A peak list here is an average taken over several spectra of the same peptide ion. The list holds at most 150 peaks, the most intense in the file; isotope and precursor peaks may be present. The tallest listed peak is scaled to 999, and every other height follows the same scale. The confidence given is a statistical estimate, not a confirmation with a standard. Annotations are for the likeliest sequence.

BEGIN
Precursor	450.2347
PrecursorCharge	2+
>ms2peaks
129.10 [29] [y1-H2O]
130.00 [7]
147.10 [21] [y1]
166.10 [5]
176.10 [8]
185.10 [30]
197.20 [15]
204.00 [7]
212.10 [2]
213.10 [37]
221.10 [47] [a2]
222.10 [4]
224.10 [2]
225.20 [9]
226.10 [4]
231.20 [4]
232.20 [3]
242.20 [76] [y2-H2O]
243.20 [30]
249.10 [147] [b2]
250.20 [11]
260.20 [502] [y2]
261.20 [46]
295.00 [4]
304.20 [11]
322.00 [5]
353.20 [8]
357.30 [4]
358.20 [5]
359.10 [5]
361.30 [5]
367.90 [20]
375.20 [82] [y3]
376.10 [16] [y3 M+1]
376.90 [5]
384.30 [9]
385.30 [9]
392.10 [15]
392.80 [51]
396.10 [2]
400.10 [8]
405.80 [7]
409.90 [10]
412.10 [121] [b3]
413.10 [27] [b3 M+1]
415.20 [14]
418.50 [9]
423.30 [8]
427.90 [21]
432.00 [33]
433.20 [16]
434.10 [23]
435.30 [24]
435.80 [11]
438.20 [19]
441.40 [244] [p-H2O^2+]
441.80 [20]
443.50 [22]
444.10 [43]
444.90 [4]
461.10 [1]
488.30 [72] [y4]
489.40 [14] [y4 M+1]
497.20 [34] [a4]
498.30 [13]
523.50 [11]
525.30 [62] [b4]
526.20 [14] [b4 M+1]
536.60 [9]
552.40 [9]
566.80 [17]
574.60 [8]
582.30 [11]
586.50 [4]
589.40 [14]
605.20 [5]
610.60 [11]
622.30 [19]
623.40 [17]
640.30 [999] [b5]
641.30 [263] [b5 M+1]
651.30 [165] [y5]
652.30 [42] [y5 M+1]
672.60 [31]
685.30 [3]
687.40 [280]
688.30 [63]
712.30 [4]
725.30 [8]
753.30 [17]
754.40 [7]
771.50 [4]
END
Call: Q(-17.03)HYIDLK (almost certain)
Modifications: cyclisation to pyroglutamate on Q1
Molecular formula: C42H62N10O12
Calculated mass: 898.4549 Da
Explained intensity: 71%
Organism: Rattus norvegicus

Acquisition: The sample was taken from Rattus norvegicus. Peptide fragmentation: CID. Fragment tolerance: 0.5 m/z.